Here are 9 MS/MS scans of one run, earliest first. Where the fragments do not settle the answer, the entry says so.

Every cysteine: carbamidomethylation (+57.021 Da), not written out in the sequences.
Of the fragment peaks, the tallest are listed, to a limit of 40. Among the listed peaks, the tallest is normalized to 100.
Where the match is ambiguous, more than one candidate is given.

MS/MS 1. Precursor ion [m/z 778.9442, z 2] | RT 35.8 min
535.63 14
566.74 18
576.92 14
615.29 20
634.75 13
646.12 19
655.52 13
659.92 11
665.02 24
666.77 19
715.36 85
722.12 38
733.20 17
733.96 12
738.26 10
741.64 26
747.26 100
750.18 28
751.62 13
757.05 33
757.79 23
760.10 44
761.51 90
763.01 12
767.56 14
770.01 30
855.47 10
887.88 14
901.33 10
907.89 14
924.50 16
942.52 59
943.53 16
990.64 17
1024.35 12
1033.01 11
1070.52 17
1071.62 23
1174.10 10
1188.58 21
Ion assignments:
942.52  y10
1070.52  y12 +GA
615.29  b6
924.50  y10-H2O
770.01  precursor-H2O++
943.53  y10 isotope
Suggested sequence: M(+15.99)ILLGAPGAGKGTQAR (60%); else something else (40%)

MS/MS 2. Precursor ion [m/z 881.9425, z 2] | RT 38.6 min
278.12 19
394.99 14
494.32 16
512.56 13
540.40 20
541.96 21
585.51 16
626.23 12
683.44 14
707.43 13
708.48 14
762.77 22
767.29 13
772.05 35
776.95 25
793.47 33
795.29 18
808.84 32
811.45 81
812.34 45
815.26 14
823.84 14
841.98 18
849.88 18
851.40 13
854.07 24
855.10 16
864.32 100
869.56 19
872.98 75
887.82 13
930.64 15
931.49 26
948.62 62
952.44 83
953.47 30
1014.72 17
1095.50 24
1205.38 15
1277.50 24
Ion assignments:
585.51  y5
811.45  y7 +PE
948.62  y8 +H
1095.50  y9 +F
772.05  y13++
540.40  b5
815.26  b7 +QF
952.44  b8 +H
1277.50  b11 +PEV
808.84  b14++ +THT
931.49  y8-NH3
872.98  precursor-H2O++
812.34  y7 isotope
953.47  b8 isotope
Suggested sequence: GYYGVQFHPEVTHTK (99%)
Modifications: none; Matched intensity: 52%; Backbone bonds with an ion: 8 of 14; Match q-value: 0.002

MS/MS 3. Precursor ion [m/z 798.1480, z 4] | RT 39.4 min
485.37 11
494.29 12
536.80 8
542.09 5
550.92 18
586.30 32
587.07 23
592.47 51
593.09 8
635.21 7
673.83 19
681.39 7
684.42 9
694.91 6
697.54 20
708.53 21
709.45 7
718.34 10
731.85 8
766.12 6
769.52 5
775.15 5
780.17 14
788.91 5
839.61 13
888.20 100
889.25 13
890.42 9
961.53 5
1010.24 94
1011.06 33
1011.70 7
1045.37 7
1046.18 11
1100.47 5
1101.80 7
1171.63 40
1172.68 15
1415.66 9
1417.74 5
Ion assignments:
681.39  y14++
731.85  y15++ +T
839.61  y18++ +GAS
888.20  y19++ +P
592.47  y19+++
961.53  y20++ +F
1010.24  y21++ +P
673.83  y21+++
1045.37  y22++ +A
697.54  y22+++
718.34  b6
494.29  b9++ +PTA
1100.47  b10 +I
550.92  b10++
1171.63  b11 +A
586.30  b11++
1415.66  b13 +PF
708.53  b13++
485.37  b9-H2O++
1172.68  b11 isotope
Suggested sequence: VETHNHPTAIAPFPGASTGSGGEIRDEGATGR (90%)
Modifications: none; Matched intensity: 72%; Backbone bonds with an ion: 9 of 31; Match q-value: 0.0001

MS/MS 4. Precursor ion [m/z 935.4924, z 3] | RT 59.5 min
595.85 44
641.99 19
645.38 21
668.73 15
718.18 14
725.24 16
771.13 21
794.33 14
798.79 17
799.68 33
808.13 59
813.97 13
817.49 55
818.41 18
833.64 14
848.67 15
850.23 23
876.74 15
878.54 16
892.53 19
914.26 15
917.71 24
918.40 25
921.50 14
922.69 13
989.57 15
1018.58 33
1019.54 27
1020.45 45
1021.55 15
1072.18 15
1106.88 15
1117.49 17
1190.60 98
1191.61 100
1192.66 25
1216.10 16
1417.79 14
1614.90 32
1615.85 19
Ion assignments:
645.38  y6
817.49  y8 +TA
1190.60  y11 +PYI
595.85  y11++
1417.79  y13 +NL
1614.90  b15
808.13  b15++
818.41  y8 isotope
1615.85  b15 isotope
Suggested sequence: AKIELSSSQQTDVNLPYITADQTGPK (60%); else something else (40%)

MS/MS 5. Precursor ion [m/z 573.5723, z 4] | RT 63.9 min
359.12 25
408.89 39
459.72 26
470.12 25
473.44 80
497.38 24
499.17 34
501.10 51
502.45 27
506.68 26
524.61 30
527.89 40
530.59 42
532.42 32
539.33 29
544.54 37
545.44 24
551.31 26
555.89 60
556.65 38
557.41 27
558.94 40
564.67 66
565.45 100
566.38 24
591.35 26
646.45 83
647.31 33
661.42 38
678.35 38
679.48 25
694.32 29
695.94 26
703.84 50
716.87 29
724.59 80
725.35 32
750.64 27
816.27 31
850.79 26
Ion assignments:
530.59  y4
661.42  y5 +M
646.45  y11++
695.94  y12++ +V
724.59  y13++ +G
359.12  b8++
750.64  b17++
816.27  b18++ +M
501.10  b12++ or b17+++
Suggested sequence: GGKVGLFGGAGVGKTVNMMELIR (90%)
Modifications: none; Matched intensity: 26%; Backbone bonds with an ion: 7 of 22; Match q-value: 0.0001

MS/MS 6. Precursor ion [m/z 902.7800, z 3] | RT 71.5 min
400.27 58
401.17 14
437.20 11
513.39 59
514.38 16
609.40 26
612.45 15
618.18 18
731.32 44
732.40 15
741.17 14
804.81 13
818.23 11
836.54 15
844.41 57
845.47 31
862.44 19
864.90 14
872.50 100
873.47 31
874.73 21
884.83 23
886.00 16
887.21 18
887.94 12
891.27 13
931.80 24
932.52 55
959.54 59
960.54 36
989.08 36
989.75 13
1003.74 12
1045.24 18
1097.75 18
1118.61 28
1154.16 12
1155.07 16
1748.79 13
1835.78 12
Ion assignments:
400.27  y4
513.39  y5 +L
612.45  y6 +V
872.50  y8 +PY
959.54  y9 +S
931.80  y18++
1045.24  y20++ +II
618.18  b6
731.32  b7 +I
844.41  b8 +I
818.23  b16++
874.73  b17++ +L
1097.75  b21++
1154.16  b22++ +L
401.17  y4 isotope
514.38  y5 isotope
732.40  b7 isotope
845.47  b8 isotope
873.47  y8 isotope
960.54  y9 isotope
Suggested sequence: CGDADVIIAGGQENM(+15.99)SLSPYVLPGAR (90%)
Modifications: oxidation on M15; Matched intensity: 63%; Backbone bonds with an ion: 9 of 25; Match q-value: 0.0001

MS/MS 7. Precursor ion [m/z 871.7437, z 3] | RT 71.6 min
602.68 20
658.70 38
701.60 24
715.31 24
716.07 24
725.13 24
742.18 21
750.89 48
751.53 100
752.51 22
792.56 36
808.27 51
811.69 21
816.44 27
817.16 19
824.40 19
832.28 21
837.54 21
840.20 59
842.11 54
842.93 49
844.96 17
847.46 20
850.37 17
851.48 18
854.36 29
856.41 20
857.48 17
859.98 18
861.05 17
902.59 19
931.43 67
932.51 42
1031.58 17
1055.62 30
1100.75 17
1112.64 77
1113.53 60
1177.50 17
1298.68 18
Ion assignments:
931.43  y9
701.60  b6
1055.62  b9 +PEQ
792.56  b13++
842.11  b14++ +V
932.51  y9 isotope
Suggested sequence: GDYDHLPEQAFYM(+15.99)VGGIDEAIEK (90%)
Modifications: oxidation on M13; Matched intensity: 20%; Backbone bonds with an ion: 4 of 22; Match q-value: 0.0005

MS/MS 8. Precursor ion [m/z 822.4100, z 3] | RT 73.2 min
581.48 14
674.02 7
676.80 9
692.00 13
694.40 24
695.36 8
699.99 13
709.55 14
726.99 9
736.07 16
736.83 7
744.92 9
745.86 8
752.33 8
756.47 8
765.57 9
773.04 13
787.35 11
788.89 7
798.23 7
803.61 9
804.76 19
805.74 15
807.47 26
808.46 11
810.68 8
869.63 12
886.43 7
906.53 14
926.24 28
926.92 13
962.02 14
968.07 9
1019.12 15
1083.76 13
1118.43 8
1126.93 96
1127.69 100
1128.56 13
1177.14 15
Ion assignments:
694.40  y6
807.47  y7 +L
906.53  y8 +V
803.61  y16++
968.07  y20++
674.02  b15++
709.55  b16++ +A
744.92  b17++ +A
886.43  b20++ +AVL
756.47  b9-NH3
736.07  b17-H2O++
695.36  y6 isotope
808.46  y7 isotope
Suggested sequence: DGSVTAGNASSLNDGAAAVLLM(+15.99)SAEK (45%); else DGSVTAGNASSINDGAAAVLLM(+15.99)SAEK (45%)

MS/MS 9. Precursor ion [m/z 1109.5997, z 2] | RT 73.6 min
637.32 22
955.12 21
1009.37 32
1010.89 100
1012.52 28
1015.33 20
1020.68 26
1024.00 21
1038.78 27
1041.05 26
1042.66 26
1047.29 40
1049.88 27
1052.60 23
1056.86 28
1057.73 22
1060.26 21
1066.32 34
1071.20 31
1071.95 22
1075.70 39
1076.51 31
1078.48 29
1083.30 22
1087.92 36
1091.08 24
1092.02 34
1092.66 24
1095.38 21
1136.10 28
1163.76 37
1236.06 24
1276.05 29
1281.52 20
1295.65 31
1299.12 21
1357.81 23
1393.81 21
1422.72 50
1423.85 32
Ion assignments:
637.32  y6
1163.76  y12
1422.72  y15 +GAM
1423.85  y15 isotope
Suggested sequence: IINIGSVVGAMGNAGQVNYAAAK (60%); else something else (40%)

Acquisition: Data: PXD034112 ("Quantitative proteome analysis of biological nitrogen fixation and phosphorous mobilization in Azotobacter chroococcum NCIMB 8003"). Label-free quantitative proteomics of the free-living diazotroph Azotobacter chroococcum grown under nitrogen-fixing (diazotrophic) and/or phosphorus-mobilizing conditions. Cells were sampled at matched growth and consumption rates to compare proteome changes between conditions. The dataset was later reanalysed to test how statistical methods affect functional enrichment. Experimental condition: organism: Azotobacter chroococcum; strain: NCIMB 8003; material: cells. Proteolysis: trypsin. Instrument: Orbitrap Fusion (fragmentation by CID). Fragments were measured at unit resolution, so match them within 0.5 m/z.